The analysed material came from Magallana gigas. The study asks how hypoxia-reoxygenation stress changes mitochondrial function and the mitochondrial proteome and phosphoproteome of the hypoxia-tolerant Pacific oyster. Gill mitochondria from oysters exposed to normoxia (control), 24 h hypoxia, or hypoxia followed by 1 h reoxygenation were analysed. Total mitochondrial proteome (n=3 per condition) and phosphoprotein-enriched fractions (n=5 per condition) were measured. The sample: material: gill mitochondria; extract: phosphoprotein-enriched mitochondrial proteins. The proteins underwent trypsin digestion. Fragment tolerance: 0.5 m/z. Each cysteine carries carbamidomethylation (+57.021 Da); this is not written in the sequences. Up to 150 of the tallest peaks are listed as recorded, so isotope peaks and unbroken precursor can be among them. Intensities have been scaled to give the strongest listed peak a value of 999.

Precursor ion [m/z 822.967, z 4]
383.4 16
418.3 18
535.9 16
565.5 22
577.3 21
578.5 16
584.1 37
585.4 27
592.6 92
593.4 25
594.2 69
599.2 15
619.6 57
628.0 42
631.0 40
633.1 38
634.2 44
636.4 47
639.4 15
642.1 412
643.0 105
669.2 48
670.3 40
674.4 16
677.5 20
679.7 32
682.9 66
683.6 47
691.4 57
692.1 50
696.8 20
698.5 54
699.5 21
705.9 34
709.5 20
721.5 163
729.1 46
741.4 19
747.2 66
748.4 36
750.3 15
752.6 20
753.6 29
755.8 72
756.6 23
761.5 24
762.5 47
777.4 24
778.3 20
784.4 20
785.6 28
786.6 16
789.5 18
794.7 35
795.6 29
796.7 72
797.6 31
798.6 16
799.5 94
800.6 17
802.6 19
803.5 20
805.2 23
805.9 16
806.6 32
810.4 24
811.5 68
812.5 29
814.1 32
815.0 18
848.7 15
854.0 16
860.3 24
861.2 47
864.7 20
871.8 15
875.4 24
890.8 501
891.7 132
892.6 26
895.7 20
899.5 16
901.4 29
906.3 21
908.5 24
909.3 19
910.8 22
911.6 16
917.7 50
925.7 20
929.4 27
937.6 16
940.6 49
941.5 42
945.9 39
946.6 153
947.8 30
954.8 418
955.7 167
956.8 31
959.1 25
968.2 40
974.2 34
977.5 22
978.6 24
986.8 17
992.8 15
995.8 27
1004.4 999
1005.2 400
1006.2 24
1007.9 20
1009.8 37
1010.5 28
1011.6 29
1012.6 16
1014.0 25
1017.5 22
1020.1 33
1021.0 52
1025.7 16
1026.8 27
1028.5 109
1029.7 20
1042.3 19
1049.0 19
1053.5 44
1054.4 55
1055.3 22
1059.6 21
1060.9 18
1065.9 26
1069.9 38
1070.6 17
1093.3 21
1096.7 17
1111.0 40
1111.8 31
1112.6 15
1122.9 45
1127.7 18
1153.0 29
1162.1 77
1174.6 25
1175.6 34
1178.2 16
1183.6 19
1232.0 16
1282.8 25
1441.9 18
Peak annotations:
577.3	y5
761.5	y7 +LA
890.8	y17^2
954.8	y18^2 +Q
1004.4	y19^2 +V
698.5	b7
811.5	b8 +L
940.6	b9 +E
592.6	b11^2 +EN
1282.8	b12 +V
642.1	b12^2
699.5	b7 iso1
812.5	b8 iso1
Proposed sequence: KGAITNILEENVVQPLLVSTSAIHLATETVK (very strong)
Modified residues: none
Cleavages seen: 9 of 30
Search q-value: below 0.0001
Neutral mass: 3287.839 Da
Order not shown by the fragments: K1-I7, E10-N11, P15-H24, L25-A26, T27-K31